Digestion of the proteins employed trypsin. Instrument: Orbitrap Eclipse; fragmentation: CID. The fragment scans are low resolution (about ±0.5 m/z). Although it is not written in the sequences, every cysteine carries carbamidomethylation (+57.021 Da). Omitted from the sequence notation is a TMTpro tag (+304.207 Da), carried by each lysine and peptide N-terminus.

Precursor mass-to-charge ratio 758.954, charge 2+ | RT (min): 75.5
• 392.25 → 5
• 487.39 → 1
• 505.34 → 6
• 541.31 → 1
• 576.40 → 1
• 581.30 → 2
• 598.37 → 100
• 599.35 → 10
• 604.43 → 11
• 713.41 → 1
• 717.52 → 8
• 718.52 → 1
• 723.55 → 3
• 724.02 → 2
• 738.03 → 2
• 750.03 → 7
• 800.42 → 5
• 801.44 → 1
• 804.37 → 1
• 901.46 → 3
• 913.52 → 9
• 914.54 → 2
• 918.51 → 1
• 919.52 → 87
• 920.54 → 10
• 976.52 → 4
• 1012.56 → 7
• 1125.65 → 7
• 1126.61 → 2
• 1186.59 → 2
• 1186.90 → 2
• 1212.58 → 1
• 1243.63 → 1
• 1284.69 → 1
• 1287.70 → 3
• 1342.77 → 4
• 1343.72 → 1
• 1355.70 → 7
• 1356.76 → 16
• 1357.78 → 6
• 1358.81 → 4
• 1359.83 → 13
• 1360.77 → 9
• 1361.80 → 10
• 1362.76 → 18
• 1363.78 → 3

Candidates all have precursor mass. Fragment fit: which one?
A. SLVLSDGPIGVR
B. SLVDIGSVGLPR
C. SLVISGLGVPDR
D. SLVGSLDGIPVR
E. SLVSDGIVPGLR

Which one? A, SLVLSDGPIGVR. The b and y ions that match come to 17 for A, 9 for B, 11 for C, 10 for D and 9 for E.

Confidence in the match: 99%
What each peak is:
541.31	y5+
598.37	y6+
800.42	y8+
913.52	y9+
1012.56	y10+
1125.65	y11+
392.25	b1+
505.34	b2+
604.43	b3+
717.52	b4+
919.52	b6+
976.52	b7+
1186.59	b9+
1342.77	b11+
581.30	y6-NH3+
901.46	b6-H2O+
576.40	a3+
750.03	p-H2O++
599.35	y6+ isotope
718.52	b4+ isotope
801.44	y8+ isotope
914.54	y9+ isotope
920.54	b6+ isotope
1126.61	y11+ isotope
1343.72	b11+ isotope